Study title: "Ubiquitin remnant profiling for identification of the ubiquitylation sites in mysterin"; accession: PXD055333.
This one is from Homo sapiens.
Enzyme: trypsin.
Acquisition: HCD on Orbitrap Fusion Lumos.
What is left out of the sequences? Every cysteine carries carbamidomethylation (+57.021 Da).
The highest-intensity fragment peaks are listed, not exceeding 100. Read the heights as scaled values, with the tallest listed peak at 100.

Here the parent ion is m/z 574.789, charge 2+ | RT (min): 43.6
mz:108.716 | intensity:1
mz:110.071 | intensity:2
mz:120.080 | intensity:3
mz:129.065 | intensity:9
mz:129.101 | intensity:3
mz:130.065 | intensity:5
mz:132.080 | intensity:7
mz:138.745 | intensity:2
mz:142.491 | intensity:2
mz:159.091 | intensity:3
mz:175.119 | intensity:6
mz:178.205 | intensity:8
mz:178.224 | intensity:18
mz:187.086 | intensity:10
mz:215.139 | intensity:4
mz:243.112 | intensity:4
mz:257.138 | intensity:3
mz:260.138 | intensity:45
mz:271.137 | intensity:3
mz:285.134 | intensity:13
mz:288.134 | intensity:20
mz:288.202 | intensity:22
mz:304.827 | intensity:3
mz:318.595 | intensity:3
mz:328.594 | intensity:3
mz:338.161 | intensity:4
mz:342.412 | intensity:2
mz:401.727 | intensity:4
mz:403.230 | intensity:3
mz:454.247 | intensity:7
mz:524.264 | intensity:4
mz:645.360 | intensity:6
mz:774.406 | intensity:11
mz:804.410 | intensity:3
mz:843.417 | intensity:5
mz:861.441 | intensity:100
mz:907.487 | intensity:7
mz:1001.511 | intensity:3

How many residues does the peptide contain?
The peptide is 8 residues long.

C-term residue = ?
Arginine [R].

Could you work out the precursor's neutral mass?
Mass (neutral) 1147.563 Da, computed as (m/z − 1.00728) × 2.

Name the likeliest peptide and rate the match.
1. TWSEK[GG]DLR: high, 99%

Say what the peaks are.
y1 (175.119), y2 (288.202), y3 (403.230), y4 (645.360), y5 (774.406), y6 (861.441), y7^2+ (524.264), b2 (288.134), a2 (260.138), W immonium (159.091)